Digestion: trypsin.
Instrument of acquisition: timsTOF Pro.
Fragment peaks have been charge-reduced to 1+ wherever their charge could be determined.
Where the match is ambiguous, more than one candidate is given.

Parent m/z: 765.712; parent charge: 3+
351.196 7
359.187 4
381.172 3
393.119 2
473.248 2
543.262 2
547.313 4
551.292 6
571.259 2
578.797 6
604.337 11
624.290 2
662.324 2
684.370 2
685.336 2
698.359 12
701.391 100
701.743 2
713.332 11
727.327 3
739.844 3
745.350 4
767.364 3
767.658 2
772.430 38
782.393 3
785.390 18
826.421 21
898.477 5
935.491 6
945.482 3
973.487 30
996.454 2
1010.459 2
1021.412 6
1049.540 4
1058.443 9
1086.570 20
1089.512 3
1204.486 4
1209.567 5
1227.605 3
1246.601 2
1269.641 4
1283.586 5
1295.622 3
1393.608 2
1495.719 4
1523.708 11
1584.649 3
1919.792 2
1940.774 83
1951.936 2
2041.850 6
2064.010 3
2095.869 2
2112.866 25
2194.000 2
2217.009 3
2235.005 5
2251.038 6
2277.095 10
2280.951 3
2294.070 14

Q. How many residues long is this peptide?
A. Its length is 22 residues.

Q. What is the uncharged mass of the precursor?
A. The expression (m/z − 1.00728) × 3 evaluates to 2294.114 Da.

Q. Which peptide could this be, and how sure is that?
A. AGGFTHAALFIC[+57.0215]NYAPGGTLTR
Confidence in the match: 0.99

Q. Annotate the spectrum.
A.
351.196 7 y7 2+
359.187 4 ?
381.172 3 ?
393.119 2 ?
473.248 2 ?
543.262 2 a6
547.313 4 y5
551.292 6 ?
571.259 2 b6
578.797 6 ?
604.337 11 y6
624.290 2 b7-H2O
662.324 2 ?
684.370 2 y7-NH3
685.336 2 a8
698.359 12 ?
701.391 100 y7
701.743 2 ?
713.332 11 b8
727.327 3 ?
739.844 3 ?
745.350 4 ?
767.364 3 ?
767.658 2 ?
772.430 38 y8
782.393 3 ?
785.390 18 ?
826.421 21 b9
898.477 5 ?
935.491 6 y9
945.482 3 ?
973.487 30 b10
996.454 2 ?
1010.459 2 ?
1021.412 6 ?
1049.540 4 y10
1058.443 9 ?
1086.570 20 b11
1089.512 3 ?
1204.486 4 ?
1209.567 5 y11
1227.605 3 ?
1246.601 2 b12
1269.641 4 ?
1283.586 5 ?
1295.622 3 ?
1393.608 2 ?
1495.719 4 a14
1523.708 11 b14
1584.649 3 ?
1919.792 2 ?
1940.774 83 ?
1951.936 2 ?
2041.850 6 ?
2064.010 3 ?
2095.869 2 ?
2112.866 25 ?
2194.000 2 ?
2217.009 3 ?
2235.005 5 ?
2251.038 6 ?
2277.095 10 ?
2280.951 3 ?
2294.070 14 ?

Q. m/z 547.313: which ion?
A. mz=547.313; ion=y5; description=the last 5 residues (GTLTR), charge 1+

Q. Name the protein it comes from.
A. GLIPR1-like protein 2 (Glipr1l2, Q9CQ35), residues 178 to 199.

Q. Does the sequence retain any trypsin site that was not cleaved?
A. Missed cleavages: none.

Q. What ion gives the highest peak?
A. The ion y7 gives the peak at m/z 701.391; it corresponds to the last 7 residues (PGGTLTR), charge 1+.